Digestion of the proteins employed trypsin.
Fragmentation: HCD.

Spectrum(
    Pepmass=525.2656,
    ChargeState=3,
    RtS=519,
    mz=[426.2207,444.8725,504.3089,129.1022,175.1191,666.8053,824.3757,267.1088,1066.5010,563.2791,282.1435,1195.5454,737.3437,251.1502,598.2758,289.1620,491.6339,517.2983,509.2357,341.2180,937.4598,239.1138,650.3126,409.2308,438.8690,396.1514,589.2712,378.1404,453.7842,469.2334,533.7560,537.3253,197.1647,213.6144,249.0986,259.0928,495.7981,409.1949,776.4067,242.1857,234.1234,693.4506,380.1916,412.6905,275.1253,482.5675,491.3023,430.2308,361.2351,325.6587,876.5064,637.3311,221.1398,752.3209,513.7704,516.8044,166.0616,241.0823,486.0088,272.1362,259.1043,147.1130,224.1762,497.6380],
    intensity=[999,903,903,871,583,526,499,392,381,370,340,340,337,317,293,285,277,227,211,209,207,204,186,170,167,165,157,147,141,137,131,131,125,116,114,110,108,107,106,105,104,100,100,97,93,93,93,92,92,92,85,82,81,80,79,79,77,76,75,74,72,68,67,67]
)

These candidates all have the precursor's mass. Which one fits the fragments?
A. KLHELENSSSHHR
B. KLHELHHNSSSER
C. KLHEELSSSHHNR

C, i.e. KLHEELSSSHHNR.

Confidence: very high, 99%
Assignments:
426.2207: y3
444.8725: y11³⁺
175.1191: y1
666.8053: y11²⁺
824.3757: y7
267.1088: int. HE
1066.5010: y9
563.2791: y4
282.1435: y4²⁺
1195.5454: y10
737.3437: y6
251.1502: int. LH
598.2758: y10²⁺
289.1620: y2
509.2357: int. LHEE
937.4598: y8
239.1138: int. HE-CO
650.3126: y5
396.1514: int. HEE
589.2712: y10-H2O²⁺
378.1404: int. HEE-H2O
469.2334: y8²⁺
533.7560: y9²⁺
213.6144: y3²⁺
249.0986: int. HE-H2O
259.0928: int. EE
409.1949: y3-NH3
242.1857: b2
380.1916: int. LHE
412.6905: y7²⁺
275.1253: int. HH
482.5675: y12³⁺
361.2351: b3-H2O
325.6587: y5²⁺
637.3311: b5
241.0823: int. EE-H2O
272.1362: y2-NH3
224.1762: b2-H2O